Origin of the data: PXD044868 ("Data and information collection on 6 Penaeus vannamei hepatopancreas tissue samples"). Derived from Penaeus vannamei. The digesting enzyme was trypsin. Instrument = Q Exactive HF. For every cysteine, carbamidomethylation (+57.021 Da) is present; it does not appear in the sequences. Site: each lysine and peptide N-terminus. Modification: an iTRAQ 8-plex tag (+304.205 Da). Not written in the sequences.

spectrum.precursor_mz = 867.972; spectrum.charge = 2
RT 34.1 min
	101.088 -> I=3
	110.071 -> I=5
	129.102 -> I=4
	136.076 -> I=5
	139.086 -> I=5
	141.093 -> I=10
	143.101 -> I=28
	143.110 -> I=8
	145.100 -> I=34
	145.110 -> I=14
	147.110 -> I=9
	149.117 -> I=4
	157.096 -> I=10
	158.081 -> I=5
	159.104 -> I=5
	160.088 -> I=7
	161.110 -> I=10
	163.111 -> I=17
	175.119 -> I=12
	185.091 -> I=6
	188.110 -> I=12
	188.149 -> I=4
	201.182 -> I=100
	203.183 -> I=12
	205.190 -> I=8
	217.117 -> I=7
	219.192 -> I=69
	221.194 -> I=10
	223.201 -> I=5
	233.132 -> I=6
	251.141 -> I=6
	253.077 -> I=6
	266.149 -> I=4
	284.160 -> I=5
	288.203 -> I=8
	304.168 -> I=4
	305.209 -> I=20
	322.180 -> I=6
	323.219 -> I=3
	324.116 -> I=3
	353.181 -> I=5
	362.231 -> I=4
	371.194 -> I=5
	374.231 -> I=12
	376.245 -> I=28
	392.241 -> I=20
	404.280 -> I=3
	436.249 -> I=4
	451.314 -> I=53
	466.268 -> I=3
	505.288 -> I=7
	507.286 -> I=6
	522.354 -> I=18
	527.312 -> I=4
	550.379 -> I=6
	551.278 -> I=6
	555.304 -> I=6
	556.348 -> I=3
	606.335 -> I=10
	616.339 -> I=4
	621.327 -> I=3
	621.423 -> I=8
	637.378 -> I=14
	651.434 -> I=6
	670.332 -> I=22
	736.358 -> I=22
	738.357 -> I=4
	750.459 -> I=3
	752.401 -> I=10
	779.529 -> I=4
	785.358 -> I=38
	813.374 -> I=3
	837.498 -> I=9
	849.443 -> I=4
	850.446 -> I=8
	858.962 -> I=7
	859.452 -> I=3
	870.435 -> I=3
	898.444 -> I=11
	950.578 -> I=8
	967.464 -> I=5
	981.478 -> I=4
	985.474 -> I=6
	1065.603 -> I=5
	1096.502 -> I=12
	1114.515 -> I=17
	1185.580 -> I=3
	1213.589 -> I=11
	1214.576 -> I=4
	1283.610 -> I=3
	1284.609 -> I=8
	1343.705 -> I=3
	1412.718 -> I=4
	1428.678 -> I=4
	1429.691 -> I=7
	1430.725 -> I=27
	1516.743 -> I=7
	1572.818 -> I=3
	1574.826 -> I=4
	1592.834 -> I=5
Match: SYDDLSEVAK
Assignment confidence: firm, 99%
Next best: none found
Calculated monoisotopic mass: 1733.9297 Da; Cleavages seen: 9 of 9; Observed mass: 1733.929 Da; Residues the ladder does not order: none
Matched peaks: 136.076 (immonium Y) | 305.209 (cleaved tag) | 392.241 (b1) | 451.314 (y1) | 522.354 (y2) | 527.312 (a2) | 555.304 (b2) | 621.423 (y3) | 670.332 (b3) | 750.459 (y4) | 785.358 (b4) | 837.498 (y5) | 858.962 (precursor-H2O++) | 859.452 (precursor-NH3++) | 898.444 (b5) | 950.578 (y6) | 967.464 (b6-H2O) | 985.474 (b6) | 1065.603 (y7) | 1096.502 (b7-H2O) | 1114.515 (b7) | 1185.580 (a8) | 1213.589 (b8) | 1284.609 (b9) | 1343.705 (y9)